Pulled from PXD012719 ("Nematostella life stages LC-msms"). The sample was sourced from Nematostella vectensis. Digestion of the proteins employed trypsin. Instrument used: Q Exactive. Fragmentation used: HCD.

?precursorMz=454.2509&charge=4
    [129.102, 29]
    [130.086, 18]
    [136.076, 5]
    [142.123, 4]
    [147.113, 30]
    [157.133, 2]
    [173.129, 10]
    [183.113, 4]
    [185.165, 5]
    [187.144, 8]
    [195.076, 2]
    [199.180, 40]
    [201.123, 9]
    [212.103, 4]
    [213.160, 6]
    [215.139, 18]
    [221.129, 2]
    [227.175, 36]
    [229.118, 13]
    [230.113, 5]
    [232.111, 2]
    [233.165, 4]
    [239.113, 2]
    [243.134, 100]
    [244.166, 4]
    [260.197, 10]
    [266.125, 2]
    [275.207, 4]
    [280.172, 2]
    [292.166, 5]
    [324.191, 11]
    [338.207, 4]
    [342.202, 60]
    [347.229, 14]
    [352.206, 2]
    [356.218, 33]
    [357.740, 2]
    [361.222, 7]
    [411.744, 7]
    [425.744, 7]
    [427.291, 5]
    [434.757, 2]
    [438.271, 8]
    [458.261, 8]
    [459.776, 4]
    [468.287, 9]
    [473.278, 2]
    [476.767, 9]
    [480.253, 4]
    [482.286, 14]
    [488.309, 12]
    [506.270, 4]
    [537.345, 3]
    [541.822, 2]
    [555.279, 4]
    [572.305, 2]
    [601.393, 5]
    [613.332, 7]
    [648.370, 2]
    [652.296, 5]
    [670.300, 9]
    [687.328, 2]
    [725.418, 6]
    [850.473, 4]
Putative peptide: LTHQKLELFDNQSIK - 99%
PTMs: none; Chemical formula: C81H132N22O25; Calculated mass: 1812.9734 Da; Intensity explained: 33%; Bonds covered: 9 of 14; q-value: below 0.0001; Organism: Nematostella vectensis; Observed mass: 1812.974 Da; Order not fixed by the main ion series: L1-T2, H3-Q4, K5-L6, F9-D10, N11-Q12
Assigned peaks: y(1)-H2O = 129.10; y(1)-NH3 = 130.09; y(1) = 147.11; a(2) = 187.14; b(2) = 215.14; y(2) = 260.20; int. LEL-H2O = 338.21; y(3) = 347.23; int. LEL = 356.22; b(6)++ = 361.22; b(7)++ = 425.74; y(4)-NH3 = 458.26; b(8)-H2O++ = 473.28; b(4) = 480.25; b(8)++ = 482.29; y(5)-NH3 = 572.31; b(10)++ = 613.33; y(6)-NH3 = 687.33; b(7) = 850.47